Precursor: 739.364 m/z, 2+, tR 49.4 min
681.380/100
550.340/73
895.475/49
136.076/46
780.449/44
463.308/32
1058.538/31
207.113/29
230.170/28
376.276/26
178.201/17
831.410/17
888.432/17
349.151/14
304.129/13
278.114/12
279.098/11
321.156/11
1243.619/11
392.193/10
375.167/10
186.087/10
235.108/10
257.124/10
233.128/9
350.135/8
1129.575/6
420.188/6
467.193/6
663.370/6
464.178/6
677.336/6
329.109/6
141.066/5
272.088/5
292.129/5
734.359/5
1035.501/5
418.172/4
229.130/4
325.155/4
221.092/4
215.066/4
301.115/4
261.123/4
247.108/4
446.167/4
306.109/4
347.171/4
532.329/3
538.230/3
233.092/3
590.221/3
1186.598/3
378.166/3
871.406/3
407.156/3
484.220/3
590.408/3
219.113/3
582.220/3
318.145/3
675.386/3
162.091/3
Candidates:
* AYGGAYDVMSSK[+229.1629] [firm]
Chemical formula: C62[13C]4H101N14[15N]O21S; Explained intensity: 74%; Cleavages seen: 10 of 11; Precursor neutral mass: 1476.713 Da
Ion assignments:
681.380/100 [y4]
550.340/73 [y3]
895.475/49 [y6]
136.076/46 [Imm-Y]
780.449/44 [y5]
463.308/32 [y2]
1058.538/31 [y7]
207.113/29 [a2]
230.170/28 [tag ion]
376.276/26 [y1]
178.201/17 [?]
831.410/17 [?]
888.432/17 [?]
349.151/14 [b4]
304.129/13 [?]
278.114/12 [internal-YGG]
279.098/11 [internal-YD]
321.156/11 [a4]
1243.619/11 [y10]
392.193/10 [a5]
375.167/10 [?]
186.087/10 [internal-GGA]
235.108/10 [b2]
257.124/10 [?]
233.128/9 [?]
350.135/8 [internal-AYD]
1129.575/6 [y8]
420.188/6 [b5]
467.193/6 [?]
663.370/6 [y4-H2O]
464.178/6 [?]
677.336/6 [?]
329.109/6 [?]
141.066/5 [?]
272.088/5 [?]
292.129/5 [b3]
734.359/5 [?]
1035.501/5 [?]
418.172/4 [?]
229.130/4 [?]
325.155/4 [?]
221.092/4 [internal-YG]
215.066/4 [?]
301.115/4 [?]
261.123/4 [?]
247.108/4 [?]
446.167/4 [?]
306.109/4 [?]
347.171/4 [?]
532.329/3 [y3-H2O]
538.230/3 [?]
233.092/3 [?]
590.221/3 [?]
1186.598/3 [y9]
378.166/3 [internal-YDV]
871.406/3 [?]
407.156/3 [internal-GAYD]
484.220/3 [?]
590.408/3 [?]
219.113/3 [?]
582.220/3 [?]
318.145/3 [?]
675.386/3 [?]
162.091/3 [?]

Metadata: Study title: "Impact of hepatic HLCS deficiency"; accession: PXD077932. This sample is of Mus musculus origin. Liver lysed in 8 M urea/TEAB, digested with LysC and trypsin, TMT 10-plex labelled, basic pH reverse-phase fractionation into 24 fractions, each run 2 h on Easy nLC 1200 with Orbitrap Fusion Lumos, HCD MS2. Sample details: run type: fraction series; material: liver; genotype: Hlcs floxed; time: 24 h fasted; tmt mix: eGFP-injected control and iCre-injected Hlcs liver knockout; fraction: 18. Protein digestion was performed with trypsin. Instrument = Orbitrap Fusion Lumos; fragmentation = HCD.